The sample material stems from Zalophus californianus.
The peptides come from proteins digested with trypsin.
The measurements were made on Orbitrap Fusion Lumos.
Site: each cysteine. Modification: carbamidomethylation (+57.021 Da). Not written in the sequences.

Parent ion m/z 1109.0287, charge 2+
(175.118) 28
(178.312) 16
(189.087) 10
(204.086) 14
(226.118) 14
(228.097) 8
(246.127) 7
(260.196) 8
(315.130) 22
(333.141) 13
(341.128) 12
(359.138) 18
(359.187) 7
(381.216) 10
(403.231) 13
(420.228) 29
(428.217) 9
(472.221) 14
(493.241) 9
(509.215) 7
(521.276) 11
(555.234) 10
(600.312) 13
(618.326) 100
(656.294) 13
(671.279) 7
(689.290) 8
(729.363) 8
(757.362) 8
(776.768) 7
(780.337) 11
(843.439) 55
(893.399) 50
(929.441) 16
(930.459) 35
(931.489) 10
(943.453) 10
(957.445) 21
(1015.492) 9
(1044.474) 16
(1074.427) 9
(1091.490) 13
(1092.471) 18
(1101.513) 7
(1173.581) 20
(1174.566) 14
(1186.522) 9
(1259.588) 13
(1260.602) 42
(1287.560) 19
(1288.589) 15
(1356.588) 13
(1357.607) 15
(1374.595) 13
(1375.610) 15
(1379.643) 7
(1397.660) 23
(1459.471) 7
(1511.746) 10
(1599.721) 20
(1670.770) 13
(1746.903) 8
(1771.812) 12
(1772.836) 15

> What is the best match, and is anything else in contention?
TSGSITCLHSGWSPQPTCIK, secure

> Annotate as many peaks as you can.
618.326 = y5+ | 843.439 = y7+ | 1260.602 = y11+ | 930.459 = y8+ | 420.228 = y3+ | 1397.660 = y12+ | 315.130 = b4-H2O+ | 957.445 = b9+ | 1173.581 = y10+ | 1599.721 = b15+ | 1287.560 = b12+ | 359.138 = internal PTC | 1044.474 = b10+ | 1375.610 = b13+ isotope | 472.221 = internal PTCI | 226.118 = internal PQ | 333.141 = b4+ | 1259.588 = a12+ | 1374.595 = b13+ | 600.312 = y5-H2O+ | 1670.770 = y14+ | 1356.588 = b13-H2O+ | 1771.812 = y15+ | 341.128 = internal PTC-H2O | 521.276 = y4+ | 189.087 = b2+ | 428.217 = b5-H2O+ | 729.363 = y6-NH3+ | 228.097 = b3-H2O+ | 689.290 = b7-H2O+ | 260.196 = y2+ | 1101.513 = b11+ | 1379.643 = y12-H2O+

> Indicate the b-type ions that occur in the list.
b2, b4, b9, b10, b11, b12, b13 and b15.

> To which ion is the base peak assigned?
m/z 618.326 is assigned as y5+, that is, the last 5 residues (PTCIK), charge 1+.

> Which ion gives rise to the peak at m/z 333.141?
m/z 333.141 corresponds to b4+, i.e. the first 4 residues (TSGS), charge 1+.

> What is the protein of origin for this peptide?
Complement factor H isoform X1 (CFH, A0A6P9ETT6), residues 186 to 205.